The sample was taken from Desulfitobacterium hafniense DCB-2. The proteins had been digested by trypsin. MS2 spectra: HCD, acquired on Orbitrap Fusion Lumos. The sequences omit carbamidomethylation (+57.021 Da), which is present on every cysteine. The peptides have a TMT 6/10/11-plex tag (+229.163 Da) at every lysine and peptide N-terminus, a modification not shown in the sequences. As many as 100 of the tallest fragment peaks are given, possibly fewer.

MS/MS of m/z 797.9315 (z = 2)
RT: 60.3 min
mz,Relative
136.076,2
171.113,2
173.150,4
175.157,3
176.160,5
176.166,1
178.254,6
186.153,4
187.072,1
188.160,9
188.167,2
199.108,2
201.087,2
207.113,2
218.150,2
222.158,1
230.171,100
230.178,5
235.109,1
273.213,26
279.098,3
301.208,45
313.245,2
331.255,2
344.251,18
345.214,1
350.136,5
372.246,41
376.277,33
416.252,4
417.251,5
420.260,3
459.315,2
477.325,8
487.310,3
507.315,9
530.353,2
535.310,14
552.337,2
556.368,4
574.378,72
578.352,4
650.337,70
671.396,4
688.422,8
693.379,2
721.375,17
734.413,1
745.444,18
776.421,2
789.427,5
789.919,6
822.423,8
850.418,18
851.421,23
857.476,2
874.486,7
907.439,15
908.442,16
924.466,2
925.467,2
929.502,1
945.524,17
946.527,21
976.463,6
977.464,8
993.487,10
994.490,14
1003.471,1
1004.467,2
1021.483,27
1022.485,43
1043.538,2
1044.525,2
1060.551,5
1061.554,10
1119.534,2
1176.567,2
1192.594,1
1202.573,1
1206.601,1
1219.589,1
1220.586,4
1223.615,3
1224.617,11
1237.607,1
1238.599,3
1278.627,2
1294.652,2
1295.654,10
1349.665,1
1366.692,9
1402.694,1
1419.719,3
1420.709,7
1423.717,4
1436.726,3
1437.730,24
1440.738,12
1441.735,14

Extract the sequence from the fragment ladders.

Precursor neutral mass is 1593.848 Da (m/z 797.9315, charge state 2+).

In the y series, reading runs from the C-terminus and begins at water plus a proton (19.018):
y1 376.277: +357.259 = K(+229.16)
y2 477.325: +101.048 = T
y3 574.378: +97.053 = P
y4 688.422: +114.044 = N
y5 745.444: +57.022 = G
y6 874.486: +129.042 = E
y7 945.524: +71.038 = A
y8 1060.551: +115.027 = D
y9 1223.615: +163.064 = Y
y10 1294.652: +71.037 = A
Gap from the last y ion to MH+: 300.20 = A with the terminal +229.16

Here is the b series, read from the N-terminus and starting from a proton (1.007):
b1 301.208: +300.201 = A with the terminal +229.16
b2 372.246: +71.038 = A
b3 535.310: +163.064 = Y
b4 650.337: +115.027 = D
b5 721.375: +71.038 = A
b6 850.418: +129.043 = E
b7 907.439: +57.021 = G
b8 1021.483: +114.044 = N
b10 1219.589: +198.106 = a gap that could be P + T
From the final b ion to the full peptide (MH+, water subtracted): 357.26 = K(+229.16)

The peptide matched here is AAYDAEGNPTK; its mass is calculated as 1593.840 Da.

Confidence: 99%
Explained peaks: y1 +K = 376.277 | y2 +T = 477.325 | y3 +P = 574.378 | y4 +N = 688.422 | y5 +G = 745.444 | y6 +E = 874.486 | y7 +A = 945.524 | y8 +D = 1060.551 | y9 +Y = 1223.615 | y10 +A = 1294.652 | b1 +A = 301.208 | b2 +A = 372.246 | b3 +Y = 535.310 | b4 +D = 650.337 | b5 +A = 721.375 | b6 +E = 850.418 | b7 +G = 907.439 | b8 +N = 1021.483 | b10 +PT = 1219.589 | y2-H2O = 459.315 | y3-H2O = 556.368 | y4-NH3 = 671.396 | b8-H2O = 1003.471 | a1 = 273.213 | a2 = 344.251 | a3 = 507.315 | a5 = 693.379 | a6 = 822.423 | a8 = 993.487 | int(PT-CO) = 171.113 | int(DA) = 187.072 | int(PT) = 199.108 | int(AE) = 201.087 | int(AY-CO) = 207.113 | int(AY) = 235.109 | int(YD) = 279.098 | int(AYD) = 350.136 | immonium Y = 136.076 | whole tag = 230.171 | b7 13C = 908.442